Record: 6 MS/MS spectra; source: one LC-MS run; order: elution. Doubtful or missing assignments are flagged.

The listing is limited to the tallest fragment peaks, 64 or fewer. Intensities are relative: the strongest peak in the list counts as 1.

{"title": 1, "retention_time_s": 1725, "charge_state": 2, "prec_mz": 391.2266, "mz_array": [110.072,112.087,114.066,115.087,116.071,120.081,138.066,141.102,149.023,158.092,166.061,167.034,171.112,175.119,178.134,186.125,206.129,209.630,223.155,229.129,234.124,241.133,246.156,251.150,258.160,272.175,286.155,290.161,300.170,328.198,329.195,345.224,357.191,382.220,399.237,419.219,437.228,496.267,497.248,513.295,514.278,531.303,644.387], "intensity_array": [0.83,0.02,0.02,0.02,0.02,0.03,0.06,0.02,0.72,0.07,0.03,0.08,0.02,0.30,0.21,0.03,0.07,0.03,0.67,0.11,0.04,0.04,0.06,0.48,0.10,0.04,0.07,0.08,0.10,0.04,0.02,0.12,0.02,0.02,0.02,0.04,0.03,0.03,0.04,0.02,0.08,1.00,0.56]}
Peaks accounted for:
175.119: y1 +R
246.156: y2 +A
345.224: y3 +V
531.303: y4 +W
644.387: y5 +L
251.150: b2 +HL
437.228: b3 +W
158.092: y1-NH3
229.129: y2-NH3
328.198: y3-NH3
513.295: y4-H2O
514.278: y4-NH3
419.219: b3-H2O
223.155: a2
382.220: precursor-H2O^2
171.112: VA internal
258.160: WV-CO internal
272.175: LW-CO internal
286.155: WV internal
300.170: LW internal
357.191: WVA internal
399.237: LWV internal
110.072: imm(H)
112.087: imm(R-NH3)
Leading candidate: HLWVAR
Confidence in the match: 0.99
Intensity explained: 75%

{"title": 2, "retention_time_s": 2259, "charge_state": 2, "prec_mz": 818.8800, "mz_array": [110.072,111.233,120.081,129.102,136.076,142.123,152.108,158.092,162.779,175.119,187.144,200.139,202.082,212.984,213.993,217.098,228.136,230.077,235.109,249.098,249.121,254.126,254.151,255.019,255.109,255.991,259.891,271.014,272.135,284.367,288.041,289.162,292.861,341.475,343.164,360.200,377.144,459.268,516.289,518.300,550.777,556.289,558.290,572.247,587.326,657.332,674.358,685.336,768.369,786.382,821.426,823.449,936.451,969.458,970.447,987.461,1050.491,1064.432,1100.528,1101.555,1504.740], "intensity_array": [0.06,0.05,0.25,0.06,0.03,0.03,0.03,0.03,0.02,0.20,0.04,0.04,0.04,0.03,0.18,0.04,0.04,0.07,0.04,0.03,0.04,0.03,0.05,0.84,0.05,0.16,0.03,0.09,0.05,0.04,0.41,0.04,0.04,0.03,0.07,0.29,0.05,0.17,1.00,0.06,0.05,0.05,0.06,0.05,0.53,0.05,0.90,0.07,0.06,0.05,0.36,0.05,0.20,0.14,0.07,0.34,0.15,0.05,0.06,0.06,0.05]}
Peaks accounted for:
175.119: y1 +R
289.162: y2 +N
360.200: y3 +A
459.268: y4 +V
516.289: y5 +G
587.326: y6 +A
674.358: y7 +S
821.426: y8 +F
936.451: y9 +D
1050.491: y10 +N
158.092: y1-NH3
272.135: y2-NH3
657.332: y7-NH3
200.139: NI-CO internal
202.082: SN internal
217.098: FS-H2O internal
228.136: NI internal
230.077: ND internal
235.109: FS internal
343.164: IND internal
377.144: NDF internal
120.081: imm(F)
Leading candidate: [Acetyl]-ETSNINDFSAGVANR
Confidence in the match: 0.99
Intensity explained: 56%

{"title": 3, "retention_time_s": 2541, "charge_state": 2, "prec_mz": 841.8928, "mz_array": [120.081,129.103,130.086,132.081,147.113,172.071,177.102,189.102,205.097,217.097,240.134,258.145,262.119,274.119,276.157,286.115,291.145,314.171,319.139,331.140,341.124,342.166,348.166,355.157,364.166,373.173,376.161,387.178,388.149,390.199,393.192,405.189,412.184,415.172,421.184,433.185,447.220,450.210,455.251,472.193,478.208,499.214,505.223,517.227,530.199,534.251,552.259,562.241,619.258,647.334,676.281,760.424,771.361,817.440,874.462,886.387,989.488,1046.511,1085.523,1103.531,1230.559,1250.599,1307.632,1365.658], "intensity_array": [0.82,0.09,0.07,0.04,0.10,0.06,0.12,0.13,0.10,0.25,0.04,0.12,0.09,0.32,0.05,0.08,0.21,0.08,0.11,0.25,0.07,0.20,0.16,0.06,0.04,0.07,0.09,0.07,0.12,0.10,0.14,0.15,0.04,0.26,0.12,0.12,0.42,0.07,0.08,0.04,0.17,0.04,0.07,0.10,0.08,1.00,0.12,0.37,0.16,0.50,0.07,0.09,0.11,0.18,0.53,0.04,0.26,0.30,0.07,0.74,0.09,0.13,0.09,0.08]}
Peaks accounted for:
147.113: y1 +K
276.157: y2 +E
390.199: y3 +N
447.220: y4 +G
534.251: y5 +S
647.334: y6 +L
760.424: y7 +L
817.440: y8 +G
874.462: y9 +G
989.488: y10 +D
1046.511: y11 +G
1103.531: y12 +G
1250.599: y13 +F
1307.632: y14 +G
262.119: b3 +GGF
319.139: b4 +G
376.161: b5 +G
433.185: b6 +G
129.103: y1-H2O
130.086: y1-NH3
258.145: y2-H2O
373.173: y3-NH3
517.227: y5-NH3
1085.523: y12-H2O
415.172: b6-H2O
562.241: b7-H2O
619.258: b8-H2O
676.281: b9-H2O
291.145: a4
348.166: a5
405.189: a6
172.071: GN internal
177.102: GF-CO internal
205.097: GF internal
388.149: SGNE internal
120.081: imm(F)
Leading candidate: GGFGGGFGGDGGLLSGNEK
Confidence in the match: 0.99
Intensity explained: 74%

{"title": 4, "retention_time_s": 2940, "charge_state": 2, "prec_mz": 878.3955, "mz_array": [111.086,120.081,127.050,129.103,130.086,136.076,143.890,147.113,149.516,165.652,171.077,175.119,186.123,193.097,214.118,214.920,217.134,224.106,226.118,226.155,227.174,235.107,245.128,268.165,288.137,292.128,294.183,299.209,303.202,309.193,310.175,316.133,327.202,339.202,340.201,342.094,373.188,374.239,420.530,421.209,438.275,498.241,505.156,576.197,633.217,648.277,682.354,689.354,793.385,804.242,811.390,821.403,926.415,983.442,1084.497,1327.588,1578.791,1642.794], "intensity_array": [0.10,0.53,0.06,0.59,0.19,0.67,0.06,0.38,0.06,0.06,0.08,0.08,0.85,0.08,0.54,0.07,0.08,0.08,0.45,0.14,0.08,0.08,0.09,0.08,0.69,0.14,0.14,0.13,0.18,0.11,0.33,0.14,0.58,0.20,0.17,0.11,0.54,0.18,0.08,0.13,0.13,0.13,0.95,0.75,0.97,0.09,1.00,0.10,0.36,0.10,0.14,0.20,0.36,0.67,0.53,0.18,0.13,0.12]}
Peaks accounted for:
147.113: y1 +K
310.175: y2 +Y
682.354: y5 +PFQ
811.390: y6 +E
926.415: y7 +D
983.442: y8 +G
1084.497: y9 +T
1327.588: y11 +NE
316.133: b2 +[Acetyl]-C[Carbamidomethyl]L
129.103: y1-H2O
130.086: y1-NH3
421.209: y3-NH3
793.385: y6-H2O
288.137: a2
373.188: PFQ internal
120.081: imm(F)
136.076: imm(Y)
Leading candidate: [Acetyl]-C[Carbamidomethyl]LLNETGDEPFQYK
Confidence in the match: 0.99
Intensity explained: 46%

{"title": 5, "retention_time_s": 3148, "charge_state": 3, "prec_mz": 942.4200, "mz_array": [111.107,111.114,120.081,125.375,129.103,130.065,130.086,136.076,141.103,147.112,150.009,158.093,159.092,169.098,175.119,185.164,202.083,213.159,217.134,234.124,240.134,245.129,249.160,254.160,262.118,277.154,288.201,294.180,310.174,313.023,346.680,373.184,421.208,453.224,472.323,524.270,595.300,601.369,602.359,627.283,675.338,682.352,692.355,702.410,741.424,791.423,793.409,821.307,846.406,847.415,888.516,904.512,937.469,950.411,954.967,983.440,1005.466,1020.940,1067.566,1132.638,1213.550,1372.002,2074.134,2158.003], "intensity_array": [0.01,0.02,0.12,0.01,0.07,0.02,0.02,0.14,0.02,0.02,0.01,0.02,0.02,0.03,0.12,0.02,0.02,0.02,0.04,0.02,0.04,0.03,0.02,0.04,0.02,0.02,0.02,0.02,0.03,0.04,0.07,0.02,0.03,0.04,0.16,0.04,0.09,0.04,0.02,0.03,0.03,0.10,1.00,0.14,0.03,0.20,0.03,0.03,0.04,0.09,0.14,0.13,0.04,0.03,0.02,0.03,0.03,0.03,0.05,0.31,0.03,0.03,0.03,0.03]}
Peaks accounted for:
175.119: y1 +R
453.224: y3 +MF
524.270: y4 +A
595.300: y5 +A
692.355: y6 +P
346.680: y6^2
791.423: y7 +V
904.512: y8 +L
1067.566: y9 +Y
262.118: b2 +NF
950.411: b9
158.093: y1-NH3
234.124: a2
141.103: PA-CO internal
169.098: PA internal
185.164: LV-CO internal
213.159: LV internal
240.134: PAA internal
249.160: YL-CO internal
277.154: YL internal
120.081: imm(F)
136.076: imm(Y)
Leading candidate: NFDGSSTLQSEGSN[Deamidated]SDMYLVPAAMFR
Confidence in the match: 0.55
Close rivals: NFDGSSTLQSEGSNSDMYLVPAAMFR picked at isotope +1, probability 0.20; NFDGSSTLQ[Deamidated]SEGSNSDMYLVPAAMFR, probability 0.10

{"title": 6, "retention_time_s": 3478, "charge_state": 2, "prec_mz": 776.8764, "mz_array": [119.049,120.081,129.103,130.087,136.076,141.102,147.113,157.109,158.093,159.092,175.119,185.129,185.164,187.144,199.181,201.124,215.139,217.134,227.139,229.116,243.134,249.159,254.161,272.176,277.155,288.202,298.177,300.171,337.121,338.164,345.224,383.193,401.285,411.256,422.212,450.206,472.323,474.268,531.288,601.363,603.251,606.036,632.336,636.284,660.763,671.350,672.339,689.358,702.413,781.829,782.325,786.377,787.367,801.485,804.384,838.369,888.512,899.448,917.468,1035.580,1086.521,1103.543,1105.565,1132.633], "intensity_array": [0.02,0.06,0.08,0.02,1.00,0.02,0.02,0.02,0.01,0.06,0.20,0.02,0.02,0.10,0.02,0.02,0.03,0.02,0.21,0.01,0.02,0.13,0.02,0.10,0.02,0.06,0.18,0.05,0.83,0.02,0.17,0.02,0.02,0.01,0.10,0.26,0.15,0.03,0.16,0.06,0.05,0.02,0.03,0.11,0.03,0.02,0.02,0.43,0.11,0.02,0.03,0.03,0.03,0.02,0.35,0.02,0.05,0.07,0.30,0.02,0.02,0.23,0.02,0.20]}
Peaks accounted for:
175.119: y1 +R
288.202: y2 +L
345.224: y3 +G
474.268: y4 +E
531.288: y5 +G
632.336: y6 +T
689.358: y7 +G
804.384: y8 +D
917.468: y9 +I
1103.543: y10 +W
337.121: b2 +[Acetyl]-MY
450.206: b3 +I
636.284: b4 +W
157.109: y1-H2O
158.093: y1-NH3
671.350: y7-H2O
786.377: y8-H2O
1086.521: y10-NH3
422.212: a3
201.124: ID-CO internal
229.116: ID internal
249.159: YI-CO internal
272.176: IW-CO internal
277.155: YI internal
300.171: IW internal
136.076: imm(Y)
159.092: imm(W)
Leading candidate: [Acetyl]-MYIWIDGTGEGLR
Confidence in the match: 0.99
Intensity explained: 72%

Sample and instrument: The sample is from Homo sapiens. Ions fragmented via HCD.